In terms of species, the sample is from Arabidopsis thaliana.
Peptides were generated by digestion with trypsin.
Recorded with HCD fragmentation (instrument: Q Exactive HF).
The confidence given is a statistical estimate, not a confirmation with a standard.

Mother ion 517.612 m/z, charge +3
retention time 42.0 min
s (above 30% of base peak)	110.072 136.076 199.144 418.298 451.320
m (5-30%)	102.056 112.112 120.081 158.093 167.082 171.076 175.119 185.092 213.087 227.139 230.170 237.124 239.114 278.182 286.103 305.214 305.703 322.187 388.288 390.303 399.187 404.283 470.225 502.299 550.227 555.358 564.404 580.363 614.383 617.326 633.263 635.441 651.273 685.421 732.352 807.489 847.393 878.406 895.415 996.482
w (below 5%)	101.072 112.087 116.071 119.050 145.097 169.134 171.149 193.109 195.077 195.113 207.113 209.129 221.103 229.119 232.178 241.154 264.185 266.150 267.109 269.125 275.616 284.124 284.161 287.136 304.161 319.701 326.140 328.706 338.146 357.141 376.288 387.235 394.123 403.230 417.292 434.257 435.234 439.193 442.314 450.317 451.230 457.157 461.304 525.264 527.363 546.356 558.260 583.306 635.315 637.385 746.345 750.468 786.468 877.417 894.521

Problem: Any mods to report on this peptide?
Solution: Yes, modified as follows: a TMTpro tag on the N-terminus.

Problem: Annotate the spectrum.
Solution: 175.12 y(1) +R, 304.16 y(2) +E, 403.23 y(3) +V, 502.30 y(4) +V, 617.33 y(5) +D, 732.35 y(6) +D, 895.42 y(7) +Y, 418.30 b(1) +[TMTpro]-L, 555.36 b(2) +H, 278.18 b(2)++, 328.71 b(3)++ +T, 525.26 b(6)++ +YDD, 158.09 y(1)-NH3, 287.14 y(2)-NH3, 558.26 y(9)-H2O++, 319.70 b(3)-H2O++, 390.30 a(1), 527.36 a(2), 394.12 internal YDD, 102.06 immonium E, 110.07 immonium H, 112.09 immonium R-NH3, 136.08 immonium Y, 305.21 intact tag

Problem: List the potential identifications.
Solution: [TMTpro]-LHTYDDVVER
Confidence: very high, 99%

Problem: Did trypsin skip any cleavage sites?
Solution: Missed sites: 0.

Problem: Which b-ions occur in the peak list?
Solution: b1, b2, b3 and b6.

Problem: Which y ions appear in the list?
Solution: y1, y2, y3, y4, y5, y6 and y7.

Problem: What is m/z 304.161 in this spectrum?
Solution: m/z 304.161 represents y(2), namely the last 2 residues (ER), charge 1+.